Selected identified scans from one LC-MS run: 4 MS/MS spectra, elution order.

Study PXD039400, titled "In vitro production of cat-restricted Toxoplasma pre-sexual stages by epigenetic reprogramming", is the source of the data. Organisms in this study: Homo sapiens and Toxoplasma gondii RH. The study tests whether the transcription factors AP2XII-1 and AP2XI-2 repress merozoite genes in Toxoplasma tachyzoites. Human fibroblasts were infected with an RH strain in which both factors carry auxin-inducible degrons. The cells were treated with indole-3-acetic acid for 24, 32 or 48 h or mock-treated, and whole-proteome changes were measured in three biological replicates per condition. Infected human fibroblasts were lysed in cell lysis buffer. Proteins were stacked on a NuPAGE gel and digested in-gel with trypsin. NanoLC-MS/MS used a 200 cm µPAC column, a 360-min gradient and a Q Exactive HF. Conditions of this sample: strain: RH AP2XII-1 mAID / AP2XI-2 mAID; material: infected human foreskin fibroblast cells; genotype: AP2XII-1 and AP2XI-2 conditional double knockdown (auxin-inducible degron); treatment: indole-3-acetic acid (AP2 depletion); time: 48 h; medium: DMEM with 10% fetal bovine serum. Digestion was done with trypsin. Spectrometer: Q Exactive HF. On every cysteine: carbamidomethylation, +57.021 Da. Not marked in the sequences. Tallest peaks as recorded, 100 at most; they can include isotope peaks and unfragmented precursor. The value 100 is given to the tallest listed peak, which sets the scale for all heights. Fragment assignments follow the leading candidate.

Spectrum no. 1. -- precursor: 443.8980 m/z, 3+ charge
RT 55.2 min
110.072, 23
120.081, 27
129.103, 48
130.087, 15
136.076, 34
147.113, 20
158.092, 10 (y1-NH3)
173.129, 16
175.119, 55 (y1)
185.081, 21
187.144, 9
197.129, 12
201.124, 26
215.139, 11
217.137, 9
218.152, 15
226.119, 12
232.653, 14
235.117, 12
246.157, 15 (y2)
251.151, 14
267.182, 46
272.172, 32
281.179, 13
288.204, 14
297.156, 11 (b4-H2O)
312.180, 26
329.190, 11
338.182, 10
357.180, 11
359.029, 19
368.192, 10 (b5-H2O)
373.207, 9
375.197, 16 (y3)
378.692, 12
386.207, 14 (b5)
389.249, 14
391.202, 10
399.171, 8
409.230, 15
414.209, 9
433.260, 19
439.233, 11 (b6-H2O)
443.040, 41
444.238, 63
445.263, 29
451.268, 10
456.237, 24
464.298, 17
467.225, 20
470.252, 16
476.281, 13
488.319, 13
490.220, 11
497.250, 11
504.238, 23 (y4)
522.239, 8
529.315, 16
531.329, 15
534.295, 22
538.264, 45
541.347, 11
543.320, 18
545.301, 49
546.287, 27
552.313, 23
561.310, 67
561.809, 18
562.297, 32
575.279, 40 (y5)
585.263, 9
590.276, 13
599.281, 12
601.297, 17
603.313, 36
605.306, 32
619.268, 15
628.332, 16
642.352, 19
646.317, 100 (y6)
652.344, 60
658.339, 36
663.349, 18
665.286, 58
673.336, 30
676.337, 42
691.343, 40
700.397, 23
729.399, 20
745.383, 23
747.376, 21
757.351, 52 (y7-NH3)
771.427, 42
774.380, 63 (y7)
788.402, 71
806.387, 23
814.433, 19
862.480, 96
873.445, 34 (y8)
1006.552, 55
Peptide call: AAATAAVQAAEEAR
Certainty: very high

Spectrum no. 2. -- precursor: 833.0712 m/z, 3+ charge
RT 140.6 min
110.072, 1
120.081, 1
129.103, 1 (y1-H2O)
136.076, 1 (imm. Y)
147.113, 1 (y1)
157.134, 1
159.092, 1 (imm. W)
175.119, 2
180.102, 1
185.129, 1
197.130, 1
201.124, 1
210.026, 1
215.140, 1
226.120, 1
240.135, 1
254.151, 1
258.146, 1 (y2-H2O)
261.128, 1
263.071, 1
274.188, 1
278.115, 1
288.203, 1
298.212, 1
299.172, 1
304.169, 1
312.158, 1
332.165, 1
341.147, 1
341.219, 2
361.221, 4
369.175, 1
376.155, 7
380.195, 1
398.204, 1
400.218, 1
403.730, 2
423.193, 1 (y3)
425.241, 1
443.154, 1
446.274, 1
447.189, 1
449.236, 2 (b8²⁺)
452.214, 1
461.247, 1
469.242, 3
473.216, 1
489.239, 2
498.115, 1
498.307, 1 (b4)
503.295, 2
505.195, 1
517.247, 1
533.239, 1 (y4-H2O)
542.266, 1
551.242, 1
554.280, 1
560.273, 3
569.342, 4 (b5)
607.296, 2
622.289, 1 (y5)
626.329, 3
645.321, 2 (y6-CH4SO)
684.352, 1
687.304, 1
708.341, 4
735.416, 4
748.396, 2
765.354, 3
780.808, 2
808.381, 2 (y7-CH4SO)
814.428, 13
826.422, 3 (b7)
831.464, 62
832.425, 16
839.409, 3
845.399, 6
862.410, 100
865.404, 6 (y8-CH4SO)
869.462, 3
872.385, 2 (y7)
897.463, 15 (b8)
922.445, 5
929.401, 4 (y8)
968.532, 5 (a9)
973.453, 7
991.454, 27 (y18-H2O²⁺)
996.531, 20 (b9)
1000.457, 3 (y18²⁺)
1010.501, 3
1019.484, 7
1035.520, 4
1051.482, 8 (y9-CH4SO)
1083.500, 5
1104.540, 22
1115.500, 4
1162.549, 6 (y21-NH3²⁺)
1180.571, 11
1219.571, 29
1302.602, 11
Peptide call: RLVEAPCAVVASEWGYSAQM[+15.9949]EK
Certainty: high
Apparently also in the isolation window: AILM[+15.9949]DLEPGTMDSVR (2+), giving 175.119: y1 | 185.129: b2 | 274.188: y2 | 298.212: b3 | 361.221: y3 | 560.273: b5 | 708.341: y6 | 765.354: y7 | 862.410: y8 | 1104.540: y10 | 1219.571: y11

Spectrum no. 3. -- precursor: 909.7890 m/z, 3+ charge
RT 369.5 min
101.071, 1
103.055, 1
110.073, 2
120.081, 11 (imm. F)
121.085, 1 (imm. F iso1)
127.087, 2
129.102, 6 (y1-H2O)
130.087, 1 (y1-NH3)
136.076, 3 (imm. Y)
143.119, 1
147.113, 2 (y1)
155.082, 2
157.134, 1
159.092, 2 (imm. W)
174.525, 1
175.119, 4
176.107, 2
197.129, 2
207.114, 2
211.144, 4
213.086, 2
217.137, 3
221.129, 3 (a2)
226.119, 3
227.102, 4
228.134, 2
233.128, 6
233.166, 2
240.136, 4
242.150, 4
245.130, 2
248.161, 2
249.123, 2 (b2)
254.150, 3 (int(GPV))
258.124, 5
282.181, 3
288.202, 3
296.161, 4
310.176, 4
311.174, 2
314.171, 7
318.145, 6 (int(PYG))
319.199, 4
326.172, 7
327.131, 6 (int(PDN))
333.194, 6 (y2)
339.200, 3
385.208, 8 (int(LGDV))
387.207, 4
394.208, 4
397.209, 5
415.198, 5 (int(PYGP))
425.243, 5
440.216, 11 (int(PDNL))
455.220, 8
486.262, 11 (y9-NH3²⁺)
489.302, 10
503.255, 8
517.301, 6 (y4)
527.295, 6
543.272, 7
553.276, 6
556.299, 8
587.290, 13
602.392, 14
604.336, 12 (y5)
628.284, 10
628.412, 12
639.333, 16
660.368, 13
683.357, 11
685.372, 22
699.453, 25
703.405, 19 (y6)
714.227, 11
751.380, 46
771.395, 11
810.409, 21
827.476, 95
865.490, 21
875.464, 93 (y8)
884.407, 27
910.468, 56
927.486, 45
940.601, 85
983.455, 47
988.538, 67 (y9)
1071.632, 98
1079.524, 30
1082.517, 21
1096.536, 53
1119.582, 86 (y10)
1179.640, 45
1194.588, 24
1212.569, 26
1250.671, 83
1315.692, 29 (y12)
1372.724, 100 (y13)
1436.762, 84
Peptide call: FTPDNLFLM[+15.9949]PYGPVMLGDVSALWK
Certainty: high

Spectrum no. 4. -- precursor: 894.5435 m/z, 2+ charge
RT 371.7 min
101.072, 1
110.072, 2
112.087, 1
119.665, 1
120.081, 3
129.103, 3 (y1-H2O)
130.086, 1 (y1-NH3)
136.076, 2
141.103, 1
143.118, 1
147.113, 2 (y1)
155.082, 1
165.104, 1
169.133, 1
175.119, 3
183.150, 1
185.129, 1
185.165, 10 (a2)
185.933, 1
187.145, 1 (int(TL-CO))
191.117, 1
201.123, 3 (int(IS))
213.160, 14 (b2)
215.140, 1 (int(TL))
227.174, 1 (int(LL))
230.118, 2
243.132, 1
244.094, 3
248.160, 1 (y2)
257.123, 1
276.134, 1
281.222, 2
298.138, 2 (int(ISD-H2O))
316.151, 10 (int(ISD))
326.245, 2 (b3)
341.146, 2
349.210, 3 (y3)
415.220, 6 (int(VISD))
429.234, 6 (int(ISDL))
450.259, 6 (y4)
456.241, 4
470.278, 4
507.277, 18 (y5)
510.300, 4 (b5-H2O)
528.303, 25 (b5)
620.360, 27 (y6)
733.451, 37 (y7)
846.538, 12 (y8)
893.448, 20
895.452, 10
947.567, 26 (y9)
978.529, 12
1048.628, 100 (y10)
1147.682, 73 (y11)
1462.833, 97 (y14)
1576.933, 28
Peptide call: IVISDLVTTLLLGTTTK
Certainty: very high